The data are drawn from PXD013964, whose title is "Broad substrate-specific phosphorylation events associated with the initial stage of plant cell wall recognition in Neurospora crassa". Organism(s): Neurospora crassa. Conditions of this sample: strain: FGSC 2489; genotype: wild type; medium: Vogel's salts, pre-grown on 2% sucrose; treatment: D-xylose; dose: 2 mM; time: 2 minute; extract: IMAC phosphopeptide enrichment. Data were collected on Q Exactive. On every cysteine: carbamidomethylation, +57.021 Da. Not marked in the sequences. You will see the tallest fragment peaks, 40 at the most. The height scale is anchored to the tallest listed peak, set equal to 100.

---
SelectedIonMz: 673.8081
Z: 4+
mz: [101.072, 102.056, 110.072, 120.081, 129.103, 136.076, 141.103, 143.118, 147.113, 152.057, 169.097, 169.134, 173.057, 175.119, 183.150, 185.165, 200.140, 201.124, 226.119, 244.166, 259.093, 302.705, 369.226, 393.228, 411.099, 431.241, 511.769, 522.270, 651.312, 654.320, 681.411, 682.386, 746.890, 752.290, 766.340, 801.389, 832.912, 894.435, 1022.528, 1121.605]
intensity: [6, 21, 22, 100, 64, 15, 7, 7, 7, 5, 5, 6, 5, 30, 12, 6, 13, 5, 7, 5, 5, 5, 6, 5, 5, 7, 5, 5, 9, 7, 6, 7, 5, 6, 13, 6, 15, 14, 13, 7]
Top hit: AKS[Phospho]VNGDFEGDEELVKKDEEFAR (99%)
Precursor mass error: -1.2 ppm | Explained intensity: 56% | Bonds covered: 11 of 22 | Measured neutral mass: 2691.203 Da
Annotation:
imm E	102.056
imm F	120.081
int GD	173.057
y1	175.119
b2	200.140
int EE	259.093
y3	393.228
y8²⁺	511.769
y4	522.270
y5	651.312
b7-H3PO4	654.320
y12²⁺	746.890
y6	766.340
b8-H3PO4	801.389
y14²⁺	832.912
y7	894.435
y8	1022.528
y9	1121.605